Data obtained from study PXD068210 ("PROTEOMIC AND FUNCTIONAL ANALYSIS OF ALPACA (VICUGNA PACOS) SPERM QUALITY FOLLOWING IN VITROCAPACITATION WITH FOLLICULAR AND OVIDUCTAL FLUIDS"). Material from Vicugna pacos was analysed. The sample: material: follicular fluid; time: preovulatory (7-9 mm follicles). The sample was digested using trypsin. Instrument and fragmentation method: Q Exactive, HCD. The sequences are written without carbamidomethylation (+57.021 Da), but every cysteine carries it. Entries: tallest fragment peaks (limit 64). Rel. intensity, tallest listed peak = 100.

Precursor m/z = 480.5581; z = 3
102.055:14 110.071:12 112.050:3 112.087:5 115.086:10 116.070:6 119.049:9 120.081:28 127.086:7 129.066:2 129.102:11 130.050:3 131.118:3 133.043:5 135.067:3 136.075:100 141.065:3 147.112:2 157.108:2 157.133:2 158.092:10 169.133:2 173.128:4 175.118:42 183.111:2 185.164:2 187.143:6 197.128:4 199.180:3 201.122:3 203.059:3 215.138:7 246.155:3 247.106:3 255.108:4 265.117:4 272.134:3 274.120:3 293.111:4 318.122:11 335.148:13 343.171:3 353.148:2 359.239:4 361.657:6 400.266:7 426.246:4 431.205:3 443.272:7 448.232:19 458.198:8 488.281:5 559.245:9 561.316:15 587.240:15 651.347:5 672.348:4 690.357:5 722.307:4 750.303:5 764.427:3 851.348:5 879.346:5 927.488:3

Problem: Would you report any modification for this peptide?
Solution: Yes, the peptide carries deamidation on Q5.

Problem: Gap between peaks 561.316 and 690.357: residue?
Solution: Taking the difference yields 129.041, in agreement with glutamate (E), residue mass 129.043.

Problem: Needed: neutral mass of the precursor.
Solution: With 1.00728 as the proton mass, (m/z − 1.00728) × 3 = 1438.652 Da.

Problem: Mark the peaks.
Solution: 136.075 immonium Y | 175.118 y1 | 448.232 y3 | 561.316 y4 | 587.240 b5 | 102.055 immonium E | 335.148 y2 | 318.122 y2-NH3 | 158.092 y1-NH3 | 559.245 a5 | 458.198 b4 | 133.043 immonium C(cam) | 112.087 immonium R-NH3 | 879.346 b7 | 750.303 b6 | 690.357 y5 | 851.348 a7 | 722.307 a6 | 265.117 Q[Deamidated]Y-CO internal | 293.111 Q[Deamidated]Y internal | 672.348 y5-H2O | 272.134 DR internal | 431.205 y3-NH3 | 274.120 LC internal | 343.171 b3 | 157.108 y1-H2O

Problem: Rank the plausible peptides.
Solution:
#1 ADRDQ[Deamidated]YELLCR (confident)

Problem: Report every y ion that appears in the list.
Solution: y1, y2, y3, y4 and y5.

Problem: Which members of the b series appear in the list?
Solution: b3, b4, b5, b6 and b7.

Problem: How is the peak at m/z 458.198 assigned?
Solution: Ion: b4. m/z: 458.198. Corresponds to the first 4 residues (ADRD), charge 1+.